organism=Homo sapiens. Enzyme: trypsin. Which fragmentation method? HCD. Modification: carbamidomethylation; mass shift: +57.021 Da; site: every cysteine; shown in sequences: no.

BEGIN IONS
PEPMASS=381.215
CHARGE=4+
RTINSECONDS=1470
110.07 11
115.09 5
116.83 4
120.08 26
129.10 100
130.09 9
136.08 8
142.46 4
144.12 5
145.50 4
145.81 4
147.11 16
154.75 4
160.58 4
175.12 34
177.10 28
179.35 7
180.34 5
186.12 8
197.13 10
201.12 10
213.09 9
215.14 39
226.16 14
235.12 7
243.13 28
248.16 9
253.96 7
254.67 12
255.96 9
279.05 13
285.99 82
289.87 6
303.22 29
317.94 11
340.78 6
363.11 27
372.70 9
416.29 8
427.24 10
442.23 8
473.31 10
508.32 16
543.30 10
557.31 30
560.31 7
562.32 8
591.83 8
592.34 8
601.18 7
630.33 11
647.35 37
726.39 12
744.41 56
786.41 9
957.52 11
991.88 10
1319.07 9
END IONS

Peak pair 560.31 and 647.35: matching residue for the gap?
Peak-to-peak difference 87.04; matches serine (S), residue mass 87.03.

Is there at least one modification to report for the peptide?
No, none to report.

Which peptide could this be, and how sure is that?
IEPPKNVPSQEKR
Assignment confidence: 99%

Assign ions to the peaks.
  175.12 y1 +R
  303.22 y2 +K
  560.31 y4 +QE
  647.35 y5 +S
  744.41 y6 +P
  372.70 y6(2+)
  957.52 y8 +NV
  543.30 y9(2+) +K
  591.83 y10(2+) +P
  427.24 y11(3+) +P
  243.13 b2 +IE
  630.33 y5-NH3
  726.39 y6-H2O
  215.14 a2

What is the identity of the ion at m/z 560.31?
At m/z 560.31: y4, corresponding to the last 4 residues (QEKR), charge 1+.

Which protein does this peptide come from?
Sodium-driven chloride bicarbonate exchanger (SLC4A10, Q6U841), residues 438 to 450 (not unique: other genes encoding it, 1).